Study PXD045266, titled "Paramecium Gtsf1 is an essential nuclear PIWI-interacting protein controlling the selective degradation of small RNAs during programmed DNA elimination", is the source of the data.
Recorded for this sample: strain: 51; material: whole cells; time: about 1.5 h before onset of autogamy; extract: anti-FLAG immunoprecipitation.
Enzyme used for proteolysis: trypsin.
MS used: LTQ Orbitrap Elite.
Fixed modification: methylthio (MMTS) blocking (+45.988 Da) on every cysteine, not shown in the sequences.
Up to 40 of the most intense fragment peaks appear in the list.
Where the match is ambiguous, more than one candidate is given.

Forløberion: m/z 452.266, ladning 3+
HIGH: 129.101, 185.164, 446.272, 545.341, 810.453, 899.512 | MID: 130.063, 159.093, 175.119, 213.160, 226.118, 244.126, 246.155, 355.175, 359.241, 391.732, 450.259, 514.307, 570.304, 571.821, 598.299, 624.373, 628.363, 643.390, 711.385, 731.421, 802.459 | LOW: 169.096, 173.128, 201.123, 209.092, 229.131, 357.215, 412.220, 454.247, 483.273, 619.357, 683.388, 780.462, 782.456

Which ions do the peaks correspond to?
175.119 y1+ +R
246.155 y2+ +A
359.241 y3+ +I
446.272 y4+ +S
545.341 y5+ +V
731.421 y6+ +W
802.459 y7+ +A
899.512 y8+ +P
450.259 y8++
514.307 y9++ +K
571.821 y10++ +D
628.363 y11++ +L
213.160 b2+ +VL
624.373 b6+
810.453 b7+ +W
229.131 y2-NH3+
619.357 y11-H2O++
185.164 a2+
782.456 a7+
169.096 int. PA
173.128 int. SI-CO
201.123 int. SI
355.175 int. PAW
357.215 int. LDK
412.220 int. DKPA
454.247 int. PAWV
483.273 int. KPAW
159.093 Imm-W

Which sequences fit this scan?
  VLDKPAWVSIAR 99%

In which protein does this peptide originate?
Uncharacterized protein (POCTA_138.1.T0090058, A0A8S1SCR8, Paramecium octaurelia), residues 6713 to 6724 (other genes whose proteins hold it: 1).